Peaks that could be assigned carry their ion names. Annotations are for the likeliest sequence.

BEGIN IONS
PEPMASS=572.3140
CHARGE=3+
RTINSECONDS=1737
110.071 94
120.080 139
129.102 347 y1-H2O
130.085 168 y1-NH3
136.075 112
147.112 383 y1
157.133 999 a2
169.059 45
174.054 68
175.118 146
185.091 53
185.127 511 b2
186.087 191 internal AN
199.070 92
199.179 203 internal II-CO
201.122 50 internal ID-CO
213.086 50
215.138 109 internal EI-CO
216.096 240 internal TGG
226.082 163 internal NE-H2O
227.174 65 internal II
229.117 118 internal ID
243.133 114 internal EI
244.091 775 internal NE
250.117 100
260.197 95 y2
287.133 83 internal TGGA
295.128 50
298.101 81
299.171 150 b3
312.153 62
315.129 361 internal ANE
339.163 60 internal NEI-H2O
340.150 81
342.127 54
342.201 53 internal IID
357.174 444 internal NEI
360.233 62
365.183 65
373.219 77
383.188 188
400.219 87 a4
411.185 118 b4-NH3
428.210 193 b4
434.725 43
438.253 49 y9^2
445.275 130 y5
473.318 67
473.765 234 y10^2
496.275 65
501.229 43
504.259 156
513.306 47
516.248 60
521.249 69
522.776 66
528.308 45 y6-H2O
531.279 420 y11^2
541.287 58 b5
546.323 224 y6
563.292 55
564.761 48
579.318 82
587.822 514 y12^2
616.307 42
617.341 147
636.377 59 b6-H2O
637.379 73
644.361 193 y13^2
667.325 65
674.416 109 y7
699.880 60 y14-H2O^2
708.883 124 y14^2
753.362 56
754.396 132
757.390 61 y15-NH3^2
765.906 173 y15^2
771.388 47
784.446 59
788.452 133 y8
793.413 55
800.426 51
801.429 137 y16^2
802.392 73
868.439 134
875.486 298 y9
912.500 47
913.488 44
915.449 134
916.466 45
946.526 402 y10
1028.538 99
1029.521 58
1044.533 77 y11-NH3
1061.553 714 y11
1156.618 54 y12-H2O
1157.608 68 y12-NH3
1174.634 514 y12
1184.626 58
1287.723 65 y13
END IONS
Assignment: LANEIIDASNKTGGAIK - 99%
Calculated mass: 1713.9261 Da; Share of listed intensity explained: 74%; Bond coverage: 14 of 16; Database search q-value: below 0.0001; Neutral mass: 1713.920 Da; Order taken from the database: G13-A15

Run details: Digested with trypsin. Spectra from Orbitrap Exploris 480, fragmentation method HCD.